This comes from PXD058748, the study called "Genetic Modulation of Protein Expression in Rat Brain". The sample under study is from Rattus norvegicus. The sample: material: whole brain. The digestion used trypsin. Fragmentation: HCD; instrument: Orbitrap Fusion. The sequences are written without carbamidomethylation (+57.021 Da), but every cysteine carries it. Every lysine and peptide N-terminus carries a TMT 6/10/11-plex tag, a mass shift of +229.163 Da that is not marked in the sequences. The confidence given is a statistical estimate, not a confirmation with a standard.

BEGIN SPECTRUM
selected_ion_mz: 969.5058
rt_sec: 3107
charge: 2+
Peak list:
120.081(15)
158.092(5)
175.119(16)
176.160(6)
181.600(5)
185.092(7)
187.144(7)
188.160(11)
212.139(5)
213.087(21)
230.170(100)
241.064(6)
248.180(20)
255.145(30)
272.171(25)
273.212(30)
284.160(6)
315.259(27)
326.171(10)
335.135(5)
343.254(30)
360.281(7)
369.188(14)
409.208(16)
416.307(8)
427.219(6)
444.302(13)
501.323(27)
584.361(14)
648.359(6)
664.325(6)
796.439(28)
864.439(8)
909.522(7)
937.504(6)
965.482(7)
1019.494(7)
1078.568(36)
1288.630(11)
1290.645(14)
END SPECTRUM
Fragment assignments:
175.119  y1 +R
272.171  y2 +P
664.325  y5 +FMN
864.439  y7 +LS
965.482  y8 +T
1078.568  y9 +L
1290.645  y11 +PD
343.254  b1 +L
444.302  b2 +T
501.323  b3 +G
648.359  b4 +M(ox)
158.092  y1-NH3
255.145  y2-NH3
369.188  y3-NH3
584.361  b4-CH4SO
796.439  b6-CH4SO
909.522  b7-CH4SO
315.259  a1
416.307  a2
937.504  parent-CH4SO 2+
185.092  internal-PD-CO
213.087  internal-PD
326.171  internal-PDL
427.219  internal-PDLT
120.081  Imm-F
230.170  whole tag
Matches:
1) LTGM(ox)PDLTLSFMNPR, probability 99%
Modifications: oxidation on M4
Chemical formula: C82[13C]4H141N20[15N]O25S2
Bonds covered: 10 of 14
Source protein: AP-3 complex subunit mu-2 (Ap3m2, P53678)
Position in protein: 212-226
Taxon: Rattus norvegicus
Observed mass: 1936.997 Da